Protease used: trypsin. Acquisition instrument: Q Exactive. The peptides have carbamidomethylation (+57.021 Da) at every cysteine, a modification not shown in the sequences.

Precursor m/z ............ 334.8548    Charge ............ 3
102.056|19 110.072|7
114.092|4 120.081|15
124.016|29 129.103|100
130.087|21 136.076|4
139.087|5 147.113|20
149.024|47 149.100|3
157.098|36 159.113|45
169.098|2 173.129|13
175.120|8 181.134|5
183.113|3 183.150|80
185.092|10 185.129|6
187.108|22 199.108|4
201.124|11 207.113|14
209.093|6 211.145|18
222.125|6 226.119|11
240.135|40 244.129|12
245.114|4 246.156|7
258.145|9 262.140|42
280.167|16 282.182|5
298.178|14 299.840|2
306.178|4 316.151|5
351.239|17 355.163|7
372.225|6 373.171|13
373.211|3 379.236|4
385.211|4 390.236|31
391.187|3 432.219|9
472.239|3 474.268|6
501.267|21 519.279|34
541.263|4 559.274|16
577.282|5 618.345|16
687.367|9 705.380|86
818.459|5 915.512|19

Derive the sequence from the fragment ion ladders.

From precursor m/z 334.8548 and charge 3+, the neutral mass comes to 1001.543 Da.

Stepping through the y ions from the C-terminus, beginning from water plus a proton (19.018):
y1 147.113: +128.095 = K
y2 262.140: +115.027 = D
y3 390.236: +128.096 = K
y4 519.279: +129.043 = E
y5 618.345: +99.066 = V
y6 705.380: +87.035 = S
y7 818.459: +113.079 = L/I
y8 915.512: +97.053 = P
Intact peptide (MH+) less the final y ion: 87.04 = S

b series, N-terminal residue first, counted from a proton (1.007):
b2 185.092: +184.085 = a gap (could be P + S, in either order)
b3 298.178: +113.086 = L/I
b4 385.211: +87.033 = S

Record: peptide SPISVEKDK, matched; mass 1001.539 Da, calculated. The steps do not tell L from I, so the letters chosen there are not shown by the ladders.

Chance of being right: 0.99
Assignments: 129.103 y1-H2O; 705.380 y6; 183.150 PI-CO internal; 262.140 y2; 240.135 EK-H2O internal; 157.098 a2; 519.279 y4; 390.236 y3; 187.108 y3-NH3^2; 130.087 y1-NH3; 501.267 y4-H2O; 147.113 y1; 915.512 y8; 102.056 imm E; 211.145 PI internal; 618.345 y5; 280.167 b3-H2O; 298.178 b3; 173.129 IS-CO internal; 373.171 EKD internal; 244.129 y2-H2O; 201.124 IS internal; 185.092 b2; 258.145 EK internal; 687.367 y6-H2O; 355.163 EKD-H2O internal; 372.225 y3-H2O; 818.459 y7; 316.151 SVE internal; 385.211 b4; 245.114 y2-NH3; 183.113 IS-H2O internal; 373.211 y3-NH3; 472.239 VEKD internal